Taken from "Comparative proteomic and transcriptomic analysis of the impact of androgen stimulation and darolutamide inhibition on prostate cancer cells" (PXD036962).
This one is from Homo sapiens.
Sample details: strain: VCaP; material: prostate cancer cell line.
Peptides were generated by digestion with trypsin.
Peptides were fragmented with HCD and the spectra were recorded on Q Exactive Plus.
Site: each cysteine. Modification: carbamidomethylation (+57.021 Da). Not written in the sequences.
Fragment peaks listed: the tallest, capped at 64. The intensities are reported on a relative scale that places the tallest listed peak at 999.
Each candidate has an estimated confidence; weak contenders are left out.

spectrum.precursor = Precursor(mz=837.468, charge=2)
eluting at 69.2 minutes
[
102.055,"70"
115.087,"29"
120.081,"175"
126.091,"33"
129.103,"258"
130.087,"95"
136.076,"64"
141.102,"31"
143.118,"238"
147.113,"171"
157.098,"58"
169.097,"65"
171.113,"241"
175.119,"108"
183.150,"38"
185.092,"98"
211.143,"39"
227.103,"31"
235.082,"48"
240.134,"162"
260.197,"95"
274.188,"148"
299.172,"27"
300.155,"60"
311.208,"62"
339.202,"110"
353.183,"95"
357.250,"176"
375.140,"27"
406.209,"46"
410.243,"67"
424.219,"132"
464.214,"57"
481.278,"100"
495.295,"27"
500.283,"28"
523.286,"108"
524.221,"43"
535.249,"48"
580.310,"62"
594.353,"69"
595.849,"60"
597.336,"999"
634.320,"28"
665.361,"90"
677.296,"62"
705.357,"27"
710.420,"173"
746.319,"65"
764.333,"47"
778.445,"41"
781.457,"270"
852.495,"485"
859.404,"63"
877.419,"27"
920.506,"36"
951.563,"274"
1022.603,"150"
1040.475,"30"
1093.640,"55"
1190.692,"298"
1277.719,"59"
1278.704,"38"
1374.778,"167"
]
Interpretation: GLEPSPAAVAALPPEVR
Probability correct: 99%
Modifications: none
Chemical formula: C75H124N20O23
Calculated monoisotopic mass: 1672.9148 Da
Backbone bonds with an ion: 14 of 16
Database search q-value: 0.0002
Protein: Disco-interacting protein 2 homolog B (DIP2B, Q9P265)
Residues: 5-21
Species: Homo sapiens
Peak assignments:
175.119,y1
274.188,y2
500.283,y4
597.336,y5
710.420,y6
781.457,y7
852.495,y8
951.563,y9
1022.603,y10
1093.640,y11
1190.692,y12
595.849,y12^2
1277.719,y13
1374.778,y14
171.113,b2
300.155,b3
580.310,y5-NH3
634.320,b7-H2O
705.357,b8-H2O
143.118,a2
141.102,int. PA-CO
157.098,int. PS-CO
169.097,int. PA
183.150,int. LP-CO
185.092,int. PS
211.143,int. LP
227.103,int. EP
240.134,int. PAA
339.202,int. PAAV
353.183,int. PSPA
410.243,int. PAAVA
424.219,int. PSPAA
481.278,int. PAAVAA
523.286,int. PSPAAV
102.055,imm E